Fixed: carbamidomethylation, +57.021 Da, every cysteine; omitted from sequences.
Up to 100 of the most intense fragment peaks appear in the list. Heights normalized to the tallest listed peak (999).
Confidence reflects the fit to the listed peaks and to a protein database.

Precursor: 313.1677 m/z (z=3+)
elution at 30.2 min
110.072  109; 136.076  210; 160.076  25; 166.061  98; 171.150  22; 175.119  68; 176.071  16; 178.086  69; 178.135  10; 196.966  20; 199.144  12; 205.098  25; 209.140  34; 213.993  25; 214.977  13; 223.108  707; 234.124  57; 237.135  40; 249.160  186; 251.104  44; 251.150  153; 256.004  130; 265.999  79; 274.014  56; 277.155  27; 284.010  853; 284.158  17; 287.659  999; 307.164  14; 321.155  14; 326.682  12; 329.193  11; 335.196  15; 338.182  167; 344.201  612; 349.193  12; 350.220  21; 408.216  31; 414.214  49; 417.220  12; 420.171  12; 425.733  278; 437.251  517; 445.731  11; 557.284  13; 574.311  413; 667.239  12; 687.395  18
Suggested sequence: SYIHVYR (prob. 99%)
Chemical formula: C44H64N12O11
Error: -0.5 ppm
Share of listed intensity explained: 74%
Cleavages seen: 6 of 6
Protein: Protein kinase C and casein kinase substrate in neurons protein 1 (PACSIN1, Q9BY11)
Residues: 263-269
Taxon: Homo sapiens
Measured neutral mass: 936.481 Da
Residues the ladder does not order: none
Ions assigned: imm H = 110.072 | imm Y = 136.076 | y1 = 175.119 | internal HV-CO = 209.140 | a2 = 223.108 | internal HV = 237.135 | internal YI-CO = 249.160 | b2 = 251.104 | internal IH = 251.150 | internal YI = 277.155 | y6^3 = 284.158 | y4^2 = 287.659 | precursor-H2O^3 = 307.164 | y2-NH3 = 321.155 | y2 = 338.182 | y5^2 = 344.201 | internal IHV = 350.220 | internal YIH = 414.214 | y6-NH3^2 = 417.220 | y6^2 = 425.733 | y3 = 437.251 | y4-NH3 = 557.284 | y4 = 574.311 | y5 = 687.395

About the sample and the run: The sample was sourced from Homo sapiens. Tandem mass spectra were obtained by HCD.